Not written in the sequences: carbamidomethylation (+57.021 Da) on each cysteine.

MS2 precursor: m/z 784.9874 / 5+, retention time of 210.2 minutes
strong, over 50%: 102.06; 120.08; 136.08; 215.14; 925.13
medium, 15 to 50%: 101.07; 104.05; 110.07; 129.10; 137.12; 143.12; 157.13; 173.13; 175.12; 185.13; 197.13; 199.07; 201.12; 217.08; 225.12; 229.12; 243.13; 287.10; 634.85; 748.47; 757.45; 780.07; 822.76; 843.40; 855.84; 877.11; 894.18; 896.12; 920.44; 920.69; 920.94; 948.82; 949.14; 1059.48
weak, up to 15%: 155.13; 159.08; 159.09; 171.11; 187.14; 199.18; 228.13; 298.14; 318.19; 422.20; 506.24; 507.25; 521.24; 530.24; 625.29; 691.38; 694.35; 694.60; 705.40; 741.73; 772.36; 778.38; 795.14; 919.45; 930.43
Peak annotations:
101.07,Imm-Q
102.06,a1
104.05,Imm-M
110.07,Imm-H
120.08,Imm-F
136.08,Imm-Y
157.13,IA-28 internal
159.08,AS internal
175.12,y1
185.13,IA internal
199.07,SE-18 internal
215.14,a2
217.08,SE internal
225.12,b2-18
228.13,NI internal
243.13,b2
422.20,b7-18^2
506.24,y4
530.24,b9-18^2
625.29,b5-18
634.85,y10^2
741.73,y18^3
772.36,b6-18
780.07,y19^3
822.76,y20^3
843.40,b7-18
877.11,y21^3
896.12,y22^3
925.13,y23^3
930.43,b8-18
948.82,y24^3
1059.48,b9-18
Best hit: ELEDRFASEASGYQDNIARLEEEIRHLKDEMAR - highly likely
Modifications: none
Mass error: +6.3 ppm
Share of listed intensity explained: 62%
Bonds covered: 11 of 32
Source protein: Desmin (DES, P17661)
Neutral mass: 3919.901 Da
Order not fixed by the main ion series: E1-L2, E3-E9, N16-E23, I24-D29, E30-A32

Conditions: Organism(s): Homo sapiens. enzyme=trypsin. Fragmentation used: HCD.